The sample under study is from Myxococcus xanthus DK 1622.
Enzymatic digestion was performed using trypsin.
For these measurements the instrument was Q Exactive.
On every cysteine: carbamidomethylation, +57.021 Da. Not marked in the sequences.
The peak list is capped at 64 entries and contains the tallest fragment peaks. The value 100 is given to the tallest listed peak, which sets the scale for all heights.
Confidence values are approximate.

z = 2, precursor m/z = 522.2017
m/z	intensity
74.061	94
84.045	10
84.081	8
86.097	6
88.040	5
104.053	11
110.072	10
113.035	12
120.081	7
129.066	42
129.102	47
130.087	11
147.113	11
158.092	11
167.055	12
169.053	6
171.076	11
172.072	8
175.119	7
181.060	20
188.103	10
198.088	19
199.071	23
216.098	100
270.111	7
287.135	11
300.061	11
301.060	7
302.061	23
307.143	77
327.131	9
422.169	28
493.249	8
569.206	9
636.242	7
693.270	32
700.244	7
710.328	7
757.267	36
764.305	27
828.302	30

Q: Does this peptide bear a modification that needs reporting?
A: Yes. Mods: oxidation on M6.

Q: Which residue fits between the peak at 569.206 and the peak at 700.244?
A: A residue mass of 131.040, that of methionine (M), matches the observed gap of 131.038.

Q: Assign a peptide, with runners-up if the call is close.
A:
- TNAGMM[+15.9949]DCK	highly likely

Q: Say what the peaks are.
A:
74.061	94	a1
84.045	10	?
84.081	8	immonium K-NH3
86.097	6	?
88.040	5	immonium D
104.053	11	immonium M
110.072	10	?
113.035	12	?
120.081	7	?
129.066	42	internal AG
129.102	47	y1-H2O
130.087	11	y1-NH3
147.113	11	y1
158.092	11	?
167.055	12	?
169.053	6	?
171.076	11	?
172.072	8	?
175.119	7	?
181.060	20	?
188.103	10	a2
198.088	19	b2-H2O
199.071	23	b2-NH3
216.098	100	b2
270.111	7	b3-NH3
287.135	11	b3
300.061	11	?
301.060	7	?
302.061	23	?
307.143	77	y2
327.131	9	b4-NH3
422.169	28	y3
493.249	8	?
569.206	9	y4
636.242	7	?
693.270	32	y6-CH4SO
700.244	7	y5
710.328	7	?
757.267	36	y6
764.305	27	y7-CH4SO
828.302	30	y7

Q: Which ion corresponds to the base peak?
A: For m/z 216.098, the assignment is b2: the first 2 residues (TN), charge 1+.

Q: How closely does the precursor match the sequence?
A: Since the calculated m/z is 522.2014, the error works out to +0.6 ppm.

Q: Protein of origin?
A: Elongation factor Ts (tsf, Q1D1I0), residues 16 to 24.

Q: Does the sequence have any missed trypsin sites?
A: None present.